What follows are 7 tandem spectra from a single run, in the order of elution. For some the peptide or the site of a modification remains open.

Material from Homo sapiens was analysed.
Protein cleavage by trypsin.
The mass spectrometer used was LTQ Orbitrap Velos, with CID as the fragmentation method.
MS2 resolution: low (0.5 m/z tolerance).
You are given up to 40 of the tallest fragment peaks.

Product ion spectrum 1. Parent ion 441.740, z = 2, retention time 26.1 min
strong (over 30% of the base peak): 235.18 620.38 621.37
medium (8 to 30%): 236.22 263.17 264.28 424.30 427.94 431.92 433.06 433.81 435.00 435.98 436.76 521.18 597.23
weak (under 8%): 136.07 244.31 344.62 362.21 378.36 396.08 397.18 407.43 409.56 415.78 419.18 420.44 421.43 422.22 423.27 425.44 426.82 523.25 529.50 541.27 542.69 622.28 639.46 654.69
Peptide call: YVVNYPK
Confidence: 0.90
What each peak is: 244.31 y2; 407.43 y3; 521.18 y4; 620.38 y5; 263.17 b2; 362.21 b3; 639.46 b5; 235.18 a2; 433.06 p-H2O 2+; 621.37 y5 13C

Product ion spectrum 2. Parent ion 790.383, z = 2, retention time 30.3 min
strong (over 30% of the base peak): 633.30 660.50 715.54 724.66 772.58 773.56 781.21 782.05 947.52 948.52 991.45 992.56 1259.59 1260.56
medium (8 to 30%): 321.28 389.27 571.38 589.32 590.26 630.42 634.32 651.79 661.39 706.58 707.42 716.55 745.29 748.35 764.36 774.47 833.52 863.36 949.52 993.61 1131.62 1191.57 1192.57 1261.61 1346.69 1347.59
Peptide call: IFKISDQDNDGTLN
Confidence: 0.85
What each peak is: 633.30 y6; 748.35 y7; 991.45 y9; 1191.57 y11; 660.50 y12 2+; 389.27 b3; 589.32 b5; 947.52 b8; 724.66 b13 2+; 571.38 b5-H2O; 781.21 p-H2O 2+; 590.26 b5 13C; 634.32 y6 13C; 948.52 b8 13C; 992.56 y9 13C; 1192.57 y11 13C

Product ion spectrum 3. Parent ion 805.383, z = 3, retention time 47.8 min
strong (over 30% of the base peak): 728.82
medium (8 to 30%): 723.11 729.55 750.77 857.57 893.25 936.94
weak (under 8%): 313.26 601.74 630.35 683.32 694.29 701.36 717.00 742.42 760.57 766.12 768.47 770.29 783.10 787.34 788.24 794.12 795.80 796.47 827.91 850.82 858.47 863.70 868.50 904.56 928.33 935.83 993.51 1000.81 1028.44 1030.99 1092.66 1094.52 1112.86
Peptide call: DDPSQSANVLGEAQ[Deamidated]KLN[Deamidated]DSQAPK
Confidence: 0.30
Lower-ranked matches: DDPSQSANVLGEAQ[Deamidated]KLNDSQ[Deamidated]APK, 0.20; DDPSQSAN[Deamidated]VLGEAQKLN[Deamidated]DSQAPK, 0.15; DDPSQSAN[Deamidated]VLGEAQKLNDSQ[Deamidated]APK, 0.10
What each peak is (top candidate): 760.57 y7; 750.77 y14 2+; 857.57 y16 2+; 893.25 y17 2+; 936.94 y18 2+; 1000.81 y19 2+; 1092.66 y21 2+; 728.82 y21 3+; 630.35 b6; 701.36 b7; 827.91 b16 2+; 683.32 b7-H2O; 723.11 y21-H2O 3+ or y21-NH3 3+

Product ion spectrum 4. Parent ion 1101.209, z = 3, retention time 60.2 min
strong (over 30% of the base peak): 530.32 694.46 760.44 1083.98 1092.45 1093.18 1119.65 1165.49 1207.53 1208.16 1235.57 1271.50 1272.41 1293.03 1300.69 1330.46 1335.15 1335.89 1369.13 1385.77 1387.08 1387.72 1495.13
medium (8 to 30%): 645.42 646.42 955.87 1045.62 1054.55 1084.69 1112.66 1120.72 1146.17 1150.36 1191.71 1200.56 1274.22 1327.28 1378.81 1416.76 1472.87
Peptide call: NGFIQSLKDDPSQSANVLGEAQ[Deamidated]KLN[Deamidated]DSQAPK
Confidence: 0.20
Lower-ranked matches: NGFIQSLKDDPSQSAN[Deamidated]VLGEAQKLN[Deamidated]DSQAPK, 0.15; NGFIQSLKDDPSQSANVLGEAQKLN[Deamidated]DSQ[Deamidated]APK, 0.10; N[Deamidated]GFIQSLKDDPSQSANVLGEAQKLN[Deamidated]DSQAPK, 0.10
What each peak is (top candidate): 530.32 y5; 645.42 y6; 1387.72 y13; 694.46 y13 2+; 1092.45 y21 2+; 1150.36 y22 2+; 1207.53 y23 2+; 1387.08 b26 2+; 1112.66 y10-H2O; 760.44 b7 or y7; 1271.50 y24 2+ or b24 2+

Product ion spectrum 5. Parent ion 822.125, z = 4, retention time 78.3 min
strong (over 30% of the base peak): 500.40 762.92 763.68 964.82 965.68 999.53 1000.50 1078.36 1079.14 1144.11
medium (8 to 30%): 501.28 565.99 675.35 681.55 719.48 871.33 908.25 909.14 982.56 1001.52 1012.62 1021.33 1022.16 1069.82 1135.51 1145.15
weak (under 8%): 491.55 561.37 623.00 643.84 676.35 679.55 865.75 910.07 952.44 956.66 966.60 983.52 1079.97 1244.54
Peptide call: ADNNFNKEQQ[Deamidated]N[Deamidated]AFYEILNMPNLNEEQR
Confidence: 0.10
Lower-ranked matches: ADNNFNKEQ[Deamidated]QN[Deamidated]AFYEILNMPNLNEEQR, 0.10; ADN[Deamidated]NFNKEQQN[Deamidated]AFYEILNMPNLNEEQR, 0.05; ADNN[Deamidated]FNKEQQN[Deamidated]AFYEILNMPNLNEEQR, 0.05
What each peak is (top candidate): 561.37 y4; 675.35 y5; 999.53 y8; 500.40 y8 2+; 565.99 y9 2+; 1244.54 y10; 623.00 y10 2+; 679.55 y11 2+; 908.25 b15 2+; 964.82 b16 2+; 1021.33 b17 2+; 1078.36 b18 2+; 1144.11 b19 2+; 1012.62 b17-H2O 2+; 1000.50 y8 13C

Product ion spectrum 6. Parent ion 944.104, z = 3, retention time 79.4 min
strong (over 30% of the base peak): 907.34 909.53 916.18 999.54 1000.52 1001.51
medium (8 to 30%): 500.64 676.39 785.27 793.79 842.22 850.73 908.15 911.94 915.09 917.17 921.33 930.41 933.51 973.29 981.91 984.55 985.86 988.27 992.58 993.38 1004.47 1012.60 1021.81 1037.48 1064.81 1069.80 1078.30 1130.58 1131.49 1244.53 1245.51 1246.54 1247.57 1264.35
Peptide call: FN[Deamidated]KDQQSAFYEILNMPNLN[Deamidated]EEQR
Confidence: 0.15
Lower-ranked matches: FN[Deamidated]KDQQSAFYEILNMPNLNEEQ[Deamidated]R, 0.10; FNKDQ[Deamidated]QSAFYEILNMPNLN[Deamidated]EEQR, 0.05; FNKDQQ[Deamidated]SAFYEILNMPNLN[Deamidated]EEQR, 0.05
What each peak is (top candidate): 676.39 y5; 1000.52 y8; 1131.49 y9; 1245.51 y10; 793.79 b13 2+; 850.73 b14 2+; 916.18 b15 2+; 1021.81 b17 2+; 1078.30 b18 2+; 1012.60 b17-H2O 2+; 907.34 b15-H2O 2+ or b15-NH3 2+; 1001.51 y8 13C; 1246.54 y10 13C

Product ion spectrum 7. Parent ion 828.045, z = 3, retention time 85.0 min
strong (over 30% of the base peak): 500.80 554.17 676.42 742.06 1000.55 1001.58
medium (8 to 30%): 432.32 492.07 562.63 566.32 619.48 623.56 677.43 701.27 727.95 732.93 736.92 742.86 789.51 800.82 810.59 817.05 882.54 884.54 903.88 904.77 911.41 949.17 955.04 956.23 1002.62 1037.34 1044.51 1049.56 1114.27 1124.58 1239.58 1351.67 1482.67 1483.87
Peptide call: EQQN[Deamidated]AFYEILNMPNLN[Deamidated]EEQR
Confidence: 0.30
Lower-ranked matches: EQQNAFYEILN[Deamidated]MPNLN[Deamidated]EEQR, 0.25; EQ[Deamidated]QNAFYEILNMPNLN[Deamidated]EEQR, 0.15; EQQ[Deamidated]NAFYEILNMPNLN[Deamidated]EEQR, 0.15
What each peak is (top candidate): 432.32 y3; 789.51 y6; 1000.55 y8; 500.80 y8 2+; 566.32 y9 2+; 623.56 y10 2+; 800.82 y13 2+; 956.23 y15 2+; 1124.58 b9; 619.48 b10 2+; 1351.67 b11; 1482.67 b12; 742.06 b12 2+; 903.88 b15 2+; 701.27 b6-H2O; 732.93 b12-H2O 2+; 676.42 y5 or b11 2+; 882.54 y14 2+ or b7; 1001.58 y8 13C